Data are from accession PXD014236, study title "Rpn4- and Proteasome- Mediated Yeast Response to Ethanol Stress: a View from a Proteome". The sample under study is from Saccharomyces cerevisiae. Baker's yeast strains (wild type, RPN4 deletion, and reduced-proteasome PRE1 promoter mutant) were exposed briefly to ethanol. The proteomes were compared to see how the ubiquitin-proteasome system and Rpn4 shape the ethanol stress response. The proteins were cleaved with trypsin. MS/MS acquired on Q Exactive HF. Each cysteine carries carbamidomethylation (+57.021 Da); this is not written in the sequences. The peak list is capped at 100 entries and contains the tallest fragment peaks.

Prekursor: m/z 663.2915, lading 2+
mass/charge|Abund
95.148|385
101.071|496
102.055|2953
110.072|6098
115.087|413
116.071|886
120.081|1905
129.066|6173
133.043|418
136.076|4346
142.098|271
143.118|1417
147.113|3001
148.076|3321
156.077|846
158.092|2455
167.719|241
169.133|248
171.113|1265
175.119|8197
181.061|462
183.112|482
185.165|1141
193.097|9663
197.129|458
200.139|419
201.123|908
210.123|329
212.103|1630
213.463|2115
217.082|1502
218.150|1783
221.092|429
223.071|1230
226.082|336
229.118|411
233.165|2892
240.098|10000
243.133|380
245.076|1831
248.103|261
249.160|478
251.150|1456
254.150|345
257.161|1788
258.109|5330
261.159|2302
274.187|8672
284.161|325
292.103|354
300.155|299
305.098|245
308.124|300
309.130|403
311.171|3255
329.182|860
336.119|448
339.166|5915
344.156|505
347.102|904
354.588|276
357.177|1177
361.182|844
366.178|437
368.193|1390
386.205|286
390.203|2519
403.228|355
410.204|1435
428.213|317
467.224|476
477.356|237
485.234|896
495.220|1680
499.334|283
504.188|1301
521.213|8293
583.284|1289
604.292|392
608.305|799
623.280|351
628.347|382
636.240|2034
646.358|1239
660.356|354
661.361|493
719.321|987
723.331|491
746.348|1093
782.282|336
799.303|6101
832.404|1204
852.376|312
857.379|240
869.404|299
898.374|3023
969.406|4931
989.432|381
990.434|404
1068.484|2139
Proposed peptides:
1. EQVAVYDCGER, probability 99%
Chemical formula: C54H84N16O21S
Monoisotopic mass: 1324.5718 Da
Intensity explained: 45%
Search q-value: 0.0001
Source protein: Protein MAK11 (MAK11, P20484)
Residues: 335-345
Species: Saccharomyces cerevisiae
Order taken from the database: E1-Q2, G9-E10
Ions assigned: Q immonium at 101.071 | a1 at 102.055 | C(cam) immonium at 133.043 | Y immonium at 136.076 | internal VA-CO at 143.118 | y1-NH3 at 158.092 | internal VA at 171.113 | y1 at 175.119 | b2-H2O at 240.098 | b2 at 258.109 | a3 at 329.182 | b3-H2O at 339.166 | y3-NH3 at 344.156 | internal CGE at 347.102 | b3 at 357.177 | y3 at 361.182 | b4-H2O at 410.204 | b4 at 428.213 | y4-NH3 at 504.188 | y4 at 521.213 | y5 at 636.240 | y6-NH3 at 782.282 | y6 at 799.303 | y7 at 898.374 | y8 at 969.406 | y9 at 1068.484
Further peaks fit a co-eluting peptide: DELHLDEQEAK, 2+, precursor 663.81. Ions: y1 at 147.113 | y2 at 218.150 | b2 at 245.076 | b4 at 495.220 | y5 at 604.292 | b5 at 608.305 | y6 at 719.321 | b6 at 723.331 | y7 at 832.404 | b7 at 852.376